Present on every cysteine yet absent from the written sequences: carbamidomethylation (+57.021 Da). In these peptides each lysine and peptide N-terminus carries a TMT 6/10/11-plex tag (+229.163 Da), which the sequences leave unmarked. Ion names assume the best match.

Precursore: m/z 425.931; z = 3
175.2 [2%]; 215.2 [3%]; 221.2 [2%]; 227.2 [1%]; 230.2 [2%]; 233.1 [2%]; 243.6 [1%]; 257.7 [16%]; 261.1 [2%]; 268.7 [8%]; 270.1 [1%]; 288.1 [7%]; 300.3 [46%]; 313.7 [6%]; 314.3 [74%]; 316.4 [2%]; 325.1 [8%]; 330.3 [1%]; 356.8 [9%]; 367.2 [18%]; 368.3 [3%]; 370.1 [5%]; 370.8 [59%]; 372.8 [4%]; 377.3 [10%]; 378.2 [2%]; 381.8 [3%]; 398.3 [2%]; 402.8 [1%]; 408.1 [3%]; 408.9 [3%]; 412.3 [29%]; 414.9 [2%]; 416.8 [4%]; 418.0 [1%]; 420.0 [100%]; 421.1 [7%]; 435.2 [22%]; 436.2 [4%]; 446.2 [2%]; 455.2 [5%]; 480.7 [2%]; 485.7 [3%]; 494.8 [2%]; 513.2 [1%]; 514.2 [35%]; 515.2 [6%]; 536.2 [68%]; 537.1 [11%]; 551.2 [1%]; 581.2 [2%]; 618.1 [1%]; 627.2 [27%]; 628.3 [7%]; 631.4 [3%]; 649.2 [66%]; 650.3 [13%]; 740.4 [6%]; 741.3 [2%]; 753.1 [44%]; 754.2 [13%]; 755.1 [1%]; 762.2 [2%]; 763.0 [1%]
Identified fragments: {"y1": 175.2, "y2": 288.1, "y3": 435.2, "y4": 536.2, "y4^2": 268.7, "y5": 649.2, "y5^2": 325.1, "y6^2": 381.8, "y7^2": 455.2, "b1": 367.2, "b2": 514.2, "b2^2": 257.7, "b3": 627.2, "b3^2": 314.3, "b4": 740.4, "b4^2": 370.8, "b6^2": 494.8, "b5-H2O^2": 412.3, "precursor-H2O^3": 420.0, "b1 M+1": 368.3, "y3 M+1": 436.2, "b2 M+1": 515.2, "y4 M+1": 537.1, "b3 M+1": 628.3, "y5 M+1": 650.3, "b4 M+1": 741.3}
Putative peptide: HFLLTFIR
How sure: high, 99%
Modified residues: only the fixed ones; Calculated mass: 1274.7702 Da; Matched intensity: 75%; Bonds covered: 7 of 7; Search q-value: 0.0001; From protein: Plexin-A1 (Plxna1, P70206); Location: 1364-1371; Organism: Mus musculus; Neutral mass: 1274.771 Da; Residues whose order the peaks leave open: none

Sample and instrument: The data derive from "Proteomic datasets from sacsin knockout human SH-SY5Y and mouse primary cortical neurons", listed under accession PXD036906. This sample is of Mus musculus origin. Protease used: trypsin. The fragmentation method was CID. The fragment scans are low resolution (about ±0.5 m/z).